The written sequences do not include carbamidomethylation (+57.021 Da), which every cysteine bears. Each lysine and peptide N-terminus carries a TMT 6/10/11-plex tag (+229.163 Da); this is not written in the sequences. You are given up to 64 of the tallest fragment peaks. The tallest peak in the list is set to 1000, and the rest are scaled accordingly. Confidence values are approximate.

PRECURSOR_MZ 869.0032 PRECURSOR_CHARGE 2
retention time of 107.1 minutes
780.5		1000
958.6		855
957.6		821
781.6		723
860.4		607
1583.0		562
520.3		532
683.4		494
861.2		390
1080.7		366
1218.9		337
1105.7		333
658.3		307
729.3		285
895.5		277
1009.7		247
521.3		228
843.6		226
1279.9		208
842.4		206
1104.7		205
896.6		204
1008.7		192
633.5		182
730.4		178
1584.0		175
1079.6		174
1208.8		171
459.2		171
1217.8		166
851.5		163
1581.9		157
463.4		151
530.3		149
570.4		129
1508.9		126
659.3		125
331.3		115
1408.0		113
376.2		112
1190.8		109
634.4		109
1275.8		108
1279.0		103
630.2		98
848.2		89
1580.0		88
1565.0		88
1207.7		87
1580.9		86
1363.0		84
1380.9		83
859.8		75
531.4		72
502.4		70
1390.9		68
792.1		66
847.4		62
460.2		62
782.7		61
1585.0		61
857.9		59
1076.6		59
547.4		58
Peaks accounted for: 780.5: y5, 957.6: b7, 860.4: p-H2O²⁺, 520.3: y3, 658.3: b4, 729.3: b5, 895.5: y6, 521.3: y3 M+1, 842.4: b6, 1104.7: b8, 896.6: y6 M+1, 1008.7: y7, 633.5: y4, 1079.6: y8, 459.2: b2, 1217.8: b9, 463.4: y2, 530.3: b3, 659.3: b4 M+1, 331.3: b1, 376.2: y1, 1279.0: y10, 1207.7: y9, 460.2: b2 M+1, 1076.6: a8
Peptide: TQAQALDFIGSK
Confidence in the match: secure
Also possible: -
Modified residues: only the fixed ones
Elemental formula: C72[13C]8H131N17[15N]2O23
Error: +2.5 ppm
Matched intensity: 46%
Bond coverage: 11 of 11
Protein match: DNA-directed RNA polymerase subunit beta (PAPYR_2188, A0ABQ8USS4)
Protein's organism: Paratrimastix pyriformis
Observed mass: 1735.992 Da
Residues the ladder does not order: none

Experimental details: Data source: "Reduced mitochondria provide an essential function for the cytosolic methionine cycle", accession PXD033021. The sample originates from Paratrimastix pyriformis. Proteolysis: trypsin. Recorded with CID fragmentation (instrument: Orbitrap Fusion). Fragment masses are of low resolution, good to about 0.5 m/z.